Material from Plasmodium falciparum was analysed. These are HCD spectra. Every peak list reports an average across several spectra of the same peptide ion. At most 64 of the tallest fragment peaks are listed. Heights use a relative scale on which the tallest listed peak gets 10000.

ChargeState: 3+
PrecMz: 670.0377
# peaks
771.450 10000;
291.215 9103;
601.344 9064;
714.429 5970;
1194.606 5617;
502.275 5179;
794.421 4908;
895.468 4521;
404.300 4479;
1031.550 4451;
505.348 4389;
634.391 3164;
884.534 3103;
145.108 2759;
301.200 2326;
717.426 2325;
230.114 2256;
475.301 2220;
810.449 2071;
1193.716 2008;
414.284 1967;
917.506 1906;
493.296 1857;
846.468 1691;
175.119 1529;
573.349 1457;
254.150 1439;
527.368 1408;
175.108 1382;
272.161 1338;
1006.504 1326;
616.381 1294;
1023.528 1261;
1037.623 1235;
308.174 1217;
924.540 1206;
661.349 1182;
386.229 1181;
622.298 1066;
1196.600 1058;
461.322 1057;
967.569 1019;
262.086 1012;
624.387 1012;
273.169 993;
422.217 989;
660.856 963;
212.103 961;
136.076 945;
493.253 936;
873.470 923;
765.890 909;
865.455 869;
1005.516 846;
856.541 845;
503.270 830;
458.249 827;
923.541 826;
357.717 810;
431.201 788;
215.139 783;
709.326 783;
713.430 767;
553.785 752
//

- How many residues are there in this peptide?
  15 residues long.

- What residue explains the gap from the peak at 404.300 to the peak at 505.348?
  Here the gap is 101.048, a match for threonine (T) with its residue mass of 101.048.

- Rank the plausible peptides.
  [+144.1021]-QTQVLGLTQTC[+57.0215]ETLK[+144.1021]
Match confidence: confident

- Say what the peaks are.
  b6: 771.45
y1: 291.22
b4: 601.34
b5: 714.43
b3: 502.28
y5: 794.42
y6: 895.47
y2: 404.30
y3: 505.35
y4: 634.39
b7: 884.53
intact tag: 145.11
internal-TQ: 230.11
a4: 573.35
internal-GLT-H2O: 254.15
internal-GLT: 272.16
y7-NH3: 1006.50
y4-H2O: 616.38
y7: 1023.53
b8-H2O: 967.57
internal-TC[+57.0215]: 262.09
b1: 273.17
internal-TQ-H2O: 212.10
y7-H2O: 1005.52
a7: 856.54
b3 iso1: 503.27
internal-LT: 215.14
y8-H2O++: 553.79

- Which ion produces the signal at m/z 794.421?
  The peak at m/z 794.421 is y5: the last 5 residues (CETLK), charge 1+.